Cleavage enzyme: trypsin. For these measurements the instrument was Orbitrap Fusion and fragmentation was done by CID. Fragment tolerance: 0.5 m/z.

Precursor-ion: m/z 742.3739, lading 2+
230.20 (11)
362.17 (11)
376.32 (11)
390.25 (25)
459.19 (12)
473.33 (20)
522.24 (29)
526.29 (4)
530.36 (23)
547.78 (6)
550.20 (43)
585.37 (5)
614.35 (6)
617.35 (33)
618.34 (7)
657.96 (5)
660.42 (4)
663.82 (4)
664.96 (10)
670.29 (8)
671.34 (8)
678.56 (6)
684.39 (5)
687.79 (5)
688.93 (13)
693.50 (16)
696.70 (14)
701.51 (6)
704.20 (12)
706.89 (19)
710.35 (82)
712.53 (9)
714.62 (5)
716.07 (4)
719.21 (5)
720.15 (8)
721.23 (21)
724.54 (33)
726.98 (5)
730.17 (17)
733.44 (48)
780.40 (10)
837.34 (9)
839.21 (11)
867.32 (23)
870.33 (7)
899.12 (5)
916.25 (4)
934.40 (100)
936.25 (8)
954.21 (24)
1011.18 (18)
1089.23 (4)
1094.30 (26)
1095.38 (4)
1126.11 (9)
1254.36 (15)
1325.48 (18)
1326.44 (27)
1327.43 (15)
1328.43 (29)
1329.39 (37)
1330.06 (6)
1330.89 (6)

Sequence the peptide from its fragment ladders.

A precursor at m/z 742.3739 with charge 2+ means a neutral mass of 1482.733 Da.

From the C-terminus, the y series, with water plus one proton (19.018) as its origin:
y1 376.32: +357.30 = K(+229.16)
y2 473.33: +97.01 = P
y3 530.36: +57.03 = G
y4 617.35: +86.99 = S
y5 780.40: +163.05 = Y
y6 837.34: +56.94 = G
y7 934.40: +97.06 = P
y8 1094.30: +159.90 = C(+57.02)
Interval from the last y ion to the full peptide (MH+): 389.44 = C(+57.02) with the terminal +229.16

We read the b series from the N-terminus, starting from a proton (1.007):
b1 390.25: +389.24 = C(+57.02) with the terminal +229.16
b2 550.20: +159.95 = C(+57.02)
b4 704.20: +154.00 = perhaps G + P (order unknown)
b5 867.32: +163.12 = Y
b6 954.21: +86.89 = S
b7 1011.18: +56.97 = G
MH+ - H2O - last b ion: 454.55 = perhaps K(+229.16) + P (order unknown)

So the match is [TMT6plex]-C[Carbamidomethyl]C[Carbamidomethyl]PGYSGPK[TMT6plex], and its mass works out to 1482.737 Da.

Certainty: firm, 99%
Peak assignments: a1 362.17, y1 376.32, b1 390.25, y2 473.33, a2 522.24, y3 530.36, y8(2+) 547.78, b2 550.20, y4 617.35, y4+i 618.34, b4 704.20, precursor-H2O(2+) 733.44, y5 780.40, y6 837.34, b5 867.32, y7 934.40, b6-H2O 936.25, b6 954.21, b7 1011.18, y8 1094.30, y8+i 1095.38